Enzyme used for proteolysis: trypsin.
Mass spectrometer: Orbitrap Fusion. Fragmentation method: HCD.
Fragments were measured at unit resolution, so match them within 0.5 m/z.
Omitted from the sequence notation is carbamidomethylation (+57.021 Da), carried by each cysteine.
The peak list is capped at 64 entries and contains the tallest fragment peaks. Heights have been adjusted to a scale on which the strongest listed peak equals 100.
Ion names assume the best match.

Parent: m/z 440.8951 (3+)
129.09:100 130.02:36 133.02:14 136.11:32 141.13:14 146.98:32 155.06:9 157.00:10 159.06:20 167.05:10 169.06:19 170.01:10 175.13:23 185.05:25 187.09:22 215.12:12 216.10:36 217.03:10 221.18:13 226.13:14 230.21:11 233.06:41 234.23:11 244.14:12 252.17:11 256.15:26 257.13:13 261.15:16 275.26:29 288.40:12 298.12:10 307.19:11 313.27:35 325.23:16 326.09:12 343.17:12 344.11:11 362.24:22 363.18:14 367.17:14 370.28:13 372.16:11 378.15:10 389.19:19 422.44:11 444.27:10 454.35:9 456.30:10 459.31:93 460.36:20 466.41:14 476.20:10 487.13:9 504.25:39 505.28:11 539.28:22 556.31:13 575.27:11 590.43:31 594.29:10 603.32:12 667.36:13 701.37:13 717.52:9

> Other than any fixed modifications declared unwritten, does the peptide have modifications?
Yes. Modification(s): oxidation on M1.

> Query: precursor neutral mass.
1319.663 Da, i.e. (m/z − 1.00728) × 3.

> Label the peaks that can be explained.
  146.98 y1 +K
  275.26 y2 +K
  362.24 y3 +S
  459.31 y4 +P
  590.43 y5 +M
  261.15 b2 +M[+15.9949]L
  389.19 b3 +Q
  504.25 b4 +D
  603.32 b5 +V
  129.09 y1-H2O
  372.16 b3-NH3
  233.06 a2
  460.36 y4 iso1
  505.28 b4 iso1

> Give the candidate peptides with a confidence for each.
M[+15.9949]LQDVQMPSKK (very strong)